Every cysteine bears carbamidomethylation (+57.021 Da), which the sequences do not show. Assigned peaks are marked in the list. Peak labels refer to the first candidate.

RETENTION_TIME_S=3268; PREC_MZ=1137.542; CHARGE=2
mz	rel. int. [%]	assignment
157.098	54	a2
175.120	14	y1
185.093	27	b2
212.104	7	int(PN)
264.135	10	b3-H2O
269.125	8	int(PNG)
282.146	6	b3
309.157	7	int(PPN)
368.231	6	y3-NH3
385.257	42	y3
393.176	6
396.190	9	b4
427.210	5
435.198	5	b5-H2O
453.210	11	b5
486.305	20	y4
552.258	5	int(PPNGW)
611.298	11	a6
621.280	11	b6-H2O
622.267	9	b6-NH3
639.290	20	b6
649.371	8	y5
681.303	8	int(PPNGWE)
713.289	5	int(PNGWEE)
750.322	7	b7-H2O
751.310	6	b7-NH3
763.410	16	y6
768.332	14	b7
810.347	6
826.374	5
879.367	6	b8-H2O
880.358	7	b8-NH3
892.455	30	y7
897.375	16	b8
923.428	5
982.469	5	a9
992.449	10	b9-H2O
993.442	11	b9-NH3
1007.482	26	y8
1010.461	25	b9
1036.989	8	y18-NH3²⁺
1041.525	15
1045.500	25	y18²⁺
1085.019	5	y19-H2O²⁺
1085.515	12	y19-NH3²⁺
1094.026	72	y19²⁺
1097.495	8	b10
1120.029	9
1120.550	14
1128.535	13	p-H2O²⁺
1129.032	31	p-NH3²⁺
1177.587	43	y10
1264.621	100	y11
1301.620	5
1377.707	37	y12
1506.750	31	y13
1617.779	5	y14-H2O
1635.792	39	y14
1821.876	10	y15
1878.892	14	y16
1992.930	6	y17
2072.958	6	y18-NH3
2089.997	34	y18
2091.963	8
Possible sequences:
  SPPNGWEEISGLDENYTPIR	99%
Modified residues: none | Molecular formula: C100H148N26O35 | Calculated monoisotopic mass: 2273.0600 Da | Bonds covered: 17 of 19 | Organism: Homo sapiens | Stretches of unproven order: G11-L12, P18-I19

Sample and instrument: Derived from Homo sapiens. Method used for fragmentation: HCD.